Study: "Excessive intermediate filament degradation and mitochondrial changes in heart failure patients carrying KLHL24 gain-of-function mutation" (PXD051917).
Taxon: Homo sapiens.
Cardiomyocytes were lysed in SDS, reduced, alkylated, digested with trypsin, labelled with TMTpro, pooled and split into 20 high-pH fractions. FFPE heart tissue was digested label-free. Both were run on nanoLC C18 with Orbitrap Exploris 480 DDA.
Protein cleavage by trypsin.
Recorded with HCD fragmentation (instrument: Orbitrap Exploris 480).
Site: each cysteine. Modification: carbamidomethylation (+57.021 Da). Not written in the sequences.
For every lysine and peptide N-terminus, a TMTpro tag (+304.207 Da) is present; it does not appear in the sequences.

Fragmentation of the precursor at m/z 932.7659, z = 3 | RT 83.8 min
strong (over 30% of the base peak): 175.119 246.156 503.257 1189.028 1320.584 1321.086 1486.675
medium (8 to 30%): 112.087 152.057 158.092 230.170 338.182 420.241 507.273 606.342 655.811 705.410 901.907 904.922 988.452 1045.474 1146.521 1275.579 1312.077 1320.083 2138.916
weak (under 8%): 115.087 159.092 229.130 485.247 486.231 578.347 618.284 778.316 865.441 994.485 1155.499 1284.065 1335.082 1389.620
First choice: DSVVCECRPGWTGPLCDQEAR
Assignment confidence: high, 99%
Formula: C109[13C]7H183N33[15N]2O39S3
Intensity explained: 68%
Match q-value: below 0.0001
Source protein: Slit homolog 3 protein (SLIT3, O75094)
Location: 1349-1369
Identified fragments: 112.087 -> Imm-R-NH3 | 158.092 -> y1-NH3 | 159.092 -> Imm-W | 175.119 -> y1 | 229.130 -> y2-NH3 | 246.156 -> y2 | 420.241 -> b1 | 485.247 -> y4-H2O | 486.231 -> y4-NH3 | 503.257 -> y4 | 507.273 -> b2 | 578.347 -> a3 | 606.342 -> b3 | 618.284 -> y5 | 655.811 -> b8(2+) | 705.410 -> b4 | 778.316 -> y6 | 865.441 -> b5 | 901.907 -> y15(2+) | 904.922 -> b13(2+) | 988.452 -> y8 | 994.485 -> b6 | 1045.474 -> y9 | 1146.521 -> y10 | 1189.028 -> y20(2+) | 1389.620 -> y12 | 1486.675 -> y13